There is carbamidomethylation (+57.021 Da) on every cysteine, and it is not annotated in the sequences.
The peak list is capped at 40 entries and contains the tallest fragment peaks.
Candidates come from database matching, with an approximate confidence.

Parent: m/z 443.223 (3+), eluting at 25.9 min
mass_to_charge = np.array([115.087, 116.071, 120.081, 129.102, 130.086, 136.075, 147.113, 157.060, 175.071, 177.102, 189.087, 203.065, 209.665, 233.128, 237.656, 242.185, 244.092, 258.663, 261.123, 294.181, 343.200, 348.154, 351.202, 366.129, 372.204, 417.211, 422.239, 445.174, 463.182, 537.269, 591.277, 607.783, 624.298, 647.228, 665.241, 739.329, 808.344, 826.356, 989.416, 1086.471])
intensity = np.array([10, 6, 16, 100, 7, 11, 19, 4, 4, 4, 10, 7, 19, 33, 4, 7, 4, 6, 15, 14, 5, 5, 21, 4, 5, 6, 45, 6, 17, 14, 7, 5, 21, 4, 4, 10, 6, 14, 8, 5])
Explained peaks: y1 +K = 147.113, y2 +F = 294.181, y3 +G = 351.202, y4 +A = 422.239, y5 +D = 537.269, y6 +S = 624.298, y7 +D = 739.329, y8 +S = 826.356, y9 +Y = 989.416, y10 +P = 1086.471, y11++ +K = 607.783, b2 +LK = 242.185, b11++ = 591.277, y1-H2O = 129.102, y1-NH3 = 130.086, y8-H2O = 808.344, SD-CO internal = 175.071, SD internal = 203.065, PY-CO internal = 233.128, DAG internal = 244.092, PY internal = 261.123, PYS internal = 348.154, YSD internal = 366.129, PYSD internal = 463.182, PYSDSD internal = 665.241, imm F = 120.081, imm Y = 136.075
Candidate: LKPYSDSDAGFK (firm)
Modifications: none | Formula: C60H90N14O20 | Monoisotopic mass: 1326.6456 Da | Explained intensity: 83% | Backbone bonds with an ion: 11 of 11 | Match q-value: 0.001 | Stretches of unproven order: none

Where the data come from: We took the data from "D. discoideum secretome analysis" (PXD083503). Taxonomy: Dictyostelium discoideum. The proteins were cleaved with trypsin. Note that the instrument was Q Exactive.